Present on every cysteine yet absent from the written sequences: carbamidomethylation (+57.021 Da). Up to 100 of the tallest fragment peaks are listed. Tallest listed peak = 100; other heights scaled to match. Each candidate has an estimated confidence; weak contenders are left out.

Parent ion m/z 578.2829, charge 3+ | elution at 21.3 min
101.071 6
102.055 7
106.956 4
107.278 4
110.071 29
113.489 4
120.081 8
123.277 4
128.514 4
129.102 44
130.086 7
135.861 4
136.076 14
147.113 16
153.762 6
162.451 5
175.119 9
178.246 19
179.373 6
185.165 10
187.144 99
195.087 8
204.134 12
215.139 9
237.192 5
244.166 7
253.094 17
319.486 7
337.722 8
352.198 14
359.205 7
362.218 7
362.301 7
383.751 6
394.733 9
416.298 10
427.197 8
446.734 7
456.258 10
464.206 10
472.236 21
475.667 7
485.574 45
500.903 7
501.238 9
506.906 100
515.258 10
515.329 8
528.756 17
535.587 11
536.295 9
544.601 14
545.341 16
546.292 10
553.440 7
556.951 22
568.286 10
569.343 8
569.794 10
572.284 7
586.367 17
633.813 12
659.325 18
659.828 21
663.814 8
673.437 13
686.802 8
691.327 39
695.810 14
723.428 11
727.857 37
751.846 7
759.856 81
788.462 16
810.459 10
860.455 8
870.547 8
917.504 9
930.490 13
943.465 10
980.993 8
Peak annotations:
147.113: y1
416.298: y3
545.341: y4
673.437: y5
788.462: y6
394.733: y6++
917.504: y7
568.286: y9++
633.813: y10++
691.327: y11++
759.856: y12++
506.906: y12+++
544.601: y13+++
215.139: b2
352.198: b3
129.102: y1-H2O
130.086: y1-NH3
536.295: y9-CH4SO++
659.325: y11-CH4SO++
727.857: y12-CH4SO++
187.144: a2
556.951: precursor-CH4SO+++
572.284: precursor-H2O+++
102.055: imm. E
110.071: imm. H
659.828: y11-CH4SO++ isotope
Possible peptides:
#1 TIHDMM[Oxidation]AEDKELRK | 80%
#2 TIHDM[Oxidation]MAEDKELRK | 20%
Observed mass: 1731.827 Da
Looks chimeric with: GGMTSHAAVVAR/2 at m/z 578.80, with y1 175.119, y5 515.329, y6 586.367, y7 723.428, y8 810.459

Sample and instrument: Derived from Prevotella intermedia ATCC 25611 = DSM 20706. Sample conditions: strain: ATCC 25611. Protease: trypsin. Instrument and fragmentation method: Orbitrap Fusion Lumos, HCD.